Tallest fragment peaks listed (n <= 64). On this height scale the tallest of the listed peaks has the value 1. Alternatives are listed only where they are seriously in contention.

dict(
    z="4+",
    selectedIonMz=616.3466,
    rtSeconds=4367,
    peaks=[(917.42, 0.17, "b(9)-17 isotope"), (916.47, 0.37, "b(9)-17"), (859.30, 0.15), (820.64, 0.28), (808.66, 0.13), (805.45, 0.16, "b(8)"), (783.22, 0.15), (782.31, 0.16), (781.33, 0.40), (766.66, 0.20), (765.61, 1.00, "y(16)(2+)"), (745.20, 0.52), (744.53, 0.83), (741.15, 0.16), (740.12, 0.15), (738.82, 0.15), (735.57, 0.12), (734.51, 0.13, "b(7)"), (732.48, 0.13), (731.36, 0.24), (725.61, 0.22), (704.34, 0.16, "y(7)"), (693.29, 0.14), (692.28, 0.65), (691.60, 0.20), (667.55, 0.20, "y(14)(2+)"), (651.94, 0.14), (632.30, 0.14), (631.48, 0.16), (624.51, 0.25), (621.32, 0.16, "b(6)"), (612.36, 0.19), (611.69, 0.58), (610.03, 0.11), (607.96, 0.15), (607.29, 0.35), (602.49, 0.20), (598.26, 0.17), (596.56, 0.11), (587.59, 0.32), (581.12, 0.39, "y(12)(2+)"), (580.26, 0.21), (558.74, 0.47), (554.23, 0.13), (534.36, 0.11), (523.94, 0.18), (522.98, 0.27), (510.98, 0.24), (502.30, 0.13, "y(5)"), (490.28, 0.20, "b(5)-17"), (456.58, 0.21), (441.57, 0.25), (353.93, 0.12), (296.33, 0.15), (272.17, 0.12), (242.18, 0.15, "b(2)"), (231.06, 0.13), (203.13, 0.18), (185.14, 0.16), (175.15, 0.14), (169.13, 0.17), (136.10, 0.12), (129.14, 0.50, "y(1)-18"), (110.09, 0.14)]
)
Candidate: LKPPANIAQPVATAATDVSN(deam)GAVKK (0.75)
Observed mass: 2461.357 Da

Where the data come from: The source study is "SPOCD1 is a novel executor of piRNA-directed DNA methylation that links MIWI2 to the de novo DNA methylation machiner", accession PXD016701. The sample was taken from Mus musculus. Conditions of this sample: material: foetal testis; time: embryonic day 16.5; genotype: wild type; treatment: benzonase; extract: anti-HA immunoprecipitation. The proteins underwent trypsin digestion. MS instrument: Orbitrap Fusion Lumos | fragmentation: HCD. Low-resolution MS/MS; allow 0.5 m/z on fragment masses.